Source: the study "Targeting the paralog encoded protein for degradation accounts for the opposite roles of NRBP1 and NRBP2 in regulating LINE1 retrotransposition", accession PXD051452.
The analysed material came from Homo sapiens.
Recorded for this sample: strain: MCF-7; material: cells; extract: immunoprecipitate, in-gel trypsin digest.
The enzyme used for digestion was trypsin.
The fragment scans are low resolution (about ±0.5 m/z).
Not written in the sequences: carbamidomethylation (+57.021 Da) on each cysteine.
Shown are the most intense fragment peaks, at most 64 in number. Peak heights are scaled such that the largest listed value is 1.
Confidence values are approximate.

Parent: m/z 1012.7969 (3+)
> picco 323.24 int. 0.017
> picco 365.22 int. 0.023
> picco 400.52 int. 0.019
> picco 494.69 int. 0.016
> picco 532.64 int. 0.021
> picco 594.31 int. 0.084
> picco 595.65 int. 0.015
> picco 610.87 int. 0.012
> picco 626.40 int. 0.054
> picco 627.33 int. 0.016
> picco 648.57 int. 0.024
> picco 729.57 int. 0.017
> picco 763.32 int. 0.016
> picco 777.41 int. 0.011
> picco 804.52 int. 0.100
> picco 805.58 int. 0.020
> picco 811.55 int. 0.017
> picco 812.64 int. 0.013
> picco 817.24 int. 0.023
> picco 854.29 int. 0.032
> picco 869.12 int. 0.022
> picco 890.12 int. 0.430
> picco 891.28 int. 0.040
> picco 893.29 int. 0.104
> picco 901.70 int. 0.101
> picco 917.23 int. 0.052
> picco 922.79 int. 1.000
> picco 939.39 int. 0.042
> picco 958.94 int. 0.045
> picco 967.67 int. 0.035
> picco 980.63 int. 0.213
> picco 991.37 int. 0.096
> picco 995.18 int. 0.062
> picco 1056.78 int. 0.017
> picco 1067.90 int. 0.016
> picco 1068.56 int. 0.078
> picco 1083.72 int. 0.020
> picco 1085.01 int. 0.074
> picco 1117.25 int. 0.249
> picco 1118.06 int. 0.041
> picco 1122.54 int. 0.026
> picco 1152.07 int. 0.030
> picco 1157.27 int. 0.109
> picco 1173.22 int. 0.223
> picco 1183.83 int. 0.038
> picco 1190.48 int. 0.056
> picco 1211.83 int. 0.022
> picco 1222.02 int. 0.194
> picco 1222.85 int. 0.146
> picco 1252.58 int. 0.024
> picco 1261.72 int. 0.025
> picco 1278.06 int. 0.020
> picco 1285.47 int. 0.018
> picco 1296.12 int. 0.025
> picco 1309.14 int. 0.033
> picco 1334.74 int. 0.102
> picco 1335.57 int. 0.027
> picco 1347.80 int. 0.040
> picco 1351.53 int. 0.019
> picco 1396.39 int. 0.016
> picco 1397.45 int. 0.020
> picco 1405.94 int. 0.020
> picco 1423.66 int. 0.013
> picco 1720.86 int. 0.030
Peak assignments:
m/z 594.31: b6
m/z 626.40: y5
m/z 627.33: y5 iso1
m/z 804.52: b8
m/z 805.58: b8 iso1
m/z 890.12: y23+++ or y24-H3PO4+++
m/z 901.70: b9
m/z 922.79: y24+++
m/z 939.39: y16++
m/z 980.63: p-H3PO4+++
m/z 995.18: y17-H2O++
m/z 1117.25: y19++
m/z 1157.27: b22-H3PO4++
m/z 1173.22: y21-H3PO4++
m/z 1222.02: y21++
m/z 1334.74: y23++
m/z 1405.94: y12
Proposed sequence: VGDPPQPLPEEPM[+15.9949]EVQGAERAS[+79.9663]PEPQR (very strong)
Modified residues: oxidation on M13 and phosphorylation on S22; Formula: C125H199N36O48PS; Share of listed intensity explained: 66%; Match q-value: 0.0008; Species: Homo sapiens; Precursor neutral mass: 3035.369 Da; Residues the ladder does not order: V1-D3, P5-Q6, P7-L8, P12-V15, Q16-S22, P23-R27